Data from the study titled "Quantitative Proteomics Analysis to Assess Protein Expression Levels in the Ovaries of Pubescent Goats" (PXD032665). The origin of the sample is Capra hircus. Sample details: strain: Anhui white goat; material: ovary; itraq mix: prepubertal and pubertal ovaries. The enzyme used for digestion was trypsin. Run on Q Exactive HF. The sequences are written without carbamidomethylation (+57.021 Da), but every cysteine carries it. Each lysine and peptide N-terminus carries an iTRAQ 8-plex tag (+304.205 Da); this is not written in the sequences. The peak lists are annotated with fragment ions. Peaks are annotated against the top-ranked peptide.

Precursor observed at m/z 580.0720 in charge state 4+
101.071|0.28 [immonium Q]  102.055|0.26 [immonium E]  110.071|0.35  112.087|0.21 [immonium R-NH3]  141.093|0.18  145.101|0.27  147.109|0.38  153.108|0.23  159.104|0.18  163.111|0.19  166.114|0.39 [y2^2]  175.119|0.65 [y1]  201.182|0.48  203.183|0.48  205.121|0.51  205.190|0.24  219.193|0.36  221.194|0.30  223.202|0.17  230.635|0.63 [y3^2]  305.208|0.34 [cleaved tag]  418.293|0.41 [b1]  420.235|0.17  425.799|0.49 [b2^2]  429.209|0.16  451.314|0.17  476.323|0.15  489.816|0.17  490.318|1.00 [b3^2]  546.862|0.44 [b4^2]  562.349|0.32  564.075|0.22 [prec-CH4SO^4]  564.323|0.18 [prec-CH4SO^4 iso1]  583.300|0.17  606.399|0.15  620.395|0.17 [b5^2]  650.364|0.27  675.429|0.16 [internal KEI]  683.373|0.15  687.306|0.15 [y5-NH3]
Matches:
#1 LKEIFM[Oxidation]QVEDERR [99%]
Modifications: oxidation on M6
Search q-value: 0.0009
Residues whose order the peaks leave open: M6-D10